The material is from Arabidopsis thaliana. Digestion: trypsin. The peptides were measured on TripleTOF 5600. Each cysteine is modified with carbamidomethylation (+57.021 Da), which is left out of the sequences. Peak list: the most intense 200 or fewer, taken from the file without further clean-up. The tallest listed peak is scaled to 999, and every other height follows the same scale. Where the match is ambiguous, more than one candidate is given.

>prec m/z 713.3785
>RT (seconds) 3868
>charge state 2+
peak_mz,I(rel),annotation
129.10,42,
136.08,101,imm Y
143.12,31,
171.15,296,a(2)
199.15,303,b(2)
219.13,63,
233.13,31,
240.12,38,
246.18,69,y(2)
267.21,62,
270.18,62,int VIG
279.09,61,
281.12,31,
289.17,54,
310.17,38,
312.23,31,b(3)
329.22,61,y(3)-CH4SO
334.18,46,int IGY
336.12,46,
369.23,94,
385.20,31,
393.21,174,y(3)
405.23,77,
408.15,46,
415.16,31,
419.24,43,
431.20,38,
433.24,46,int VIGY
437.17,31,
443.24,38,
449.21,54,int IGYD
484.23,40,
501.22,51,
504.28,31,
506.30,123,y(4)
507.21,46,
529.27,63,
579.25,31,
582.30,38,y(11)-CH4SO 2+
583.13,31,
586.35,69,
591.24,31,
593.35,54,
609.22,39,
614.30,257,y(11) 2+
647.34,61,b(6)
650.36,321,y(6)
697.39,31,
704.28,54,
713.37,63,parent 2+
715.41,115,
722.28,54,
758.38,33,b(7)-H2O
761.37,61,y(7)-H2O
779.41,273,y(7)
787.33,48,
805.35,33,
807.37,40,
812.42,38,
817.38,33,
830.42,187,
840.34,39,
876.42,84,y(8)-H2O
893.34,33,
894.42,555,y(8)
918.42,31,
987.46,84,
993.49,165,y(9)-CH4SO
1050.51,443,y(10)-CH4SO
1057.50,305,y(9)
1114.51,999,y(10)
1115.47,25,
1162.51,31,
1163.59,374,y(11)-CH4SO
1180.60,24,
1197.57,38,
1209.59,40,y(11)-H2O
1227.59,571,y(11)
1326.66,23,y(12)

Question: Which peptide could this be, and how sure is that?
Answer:
- VVIGYDEGSIM(ox)VK (prob. 0.99)

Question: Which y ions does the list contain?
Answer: y2, y3, y4, y6, y7, y8, y9, y10, y11 and y12.